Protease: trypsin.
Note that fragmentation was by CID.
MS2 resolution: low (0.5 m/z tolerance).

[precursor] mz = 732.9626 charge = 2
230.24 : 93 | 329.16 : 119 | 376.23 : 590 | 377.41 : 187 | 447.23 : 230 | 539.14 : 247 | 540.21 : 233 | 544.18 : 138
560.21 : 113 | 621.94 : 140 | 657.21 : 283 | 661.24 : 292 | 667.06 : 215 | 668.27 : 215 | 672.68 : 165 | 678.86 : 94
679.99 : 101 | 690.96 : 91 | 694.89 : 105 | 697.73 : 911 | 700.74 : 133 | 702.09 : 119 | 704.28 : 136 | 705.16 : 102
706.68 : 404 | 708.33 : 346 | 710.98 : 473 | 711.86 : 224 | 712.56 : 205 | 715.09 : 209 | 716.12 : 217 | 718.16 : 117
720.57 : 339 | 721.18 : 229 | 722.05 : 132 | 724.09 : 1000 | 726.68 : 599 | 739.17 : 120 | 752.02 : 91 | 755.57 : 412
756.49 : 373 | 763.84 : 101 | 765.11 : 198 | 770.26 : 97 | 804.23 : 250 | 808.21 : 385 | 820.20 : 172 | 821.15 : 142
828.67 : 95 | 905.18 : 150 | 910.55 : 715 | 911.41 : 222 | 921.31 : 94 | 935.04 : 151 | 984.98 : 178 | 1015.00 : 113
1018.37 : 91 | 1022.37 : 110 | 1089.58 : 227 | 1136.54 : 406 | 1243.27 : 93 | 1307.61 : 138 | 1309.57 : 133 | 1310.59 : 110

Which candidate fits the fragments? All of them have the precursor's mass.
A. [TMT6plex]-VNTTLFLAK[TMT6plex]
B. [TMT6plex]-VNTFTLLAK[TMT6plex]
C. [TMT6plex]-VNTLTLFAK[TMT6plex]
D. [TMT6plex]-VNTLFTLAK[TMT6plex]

The answer is D.

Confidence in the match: confident
Identified fragments:
- 724.09: p-18^2
- 376.23: y1
- 1136.54: y8
- 808.21: y5
- 661.24: y4
- 657.21: b4
- 804.23: b5
- 447.23: y2
- 1089.58: b8
- 377.41: y1 M+1
- 905.18: b6
- 544.18: b3
- 329.16: b1
- 560.21: y3
- 1022.37: y7
- 921.31: y6
- 1018.37: b7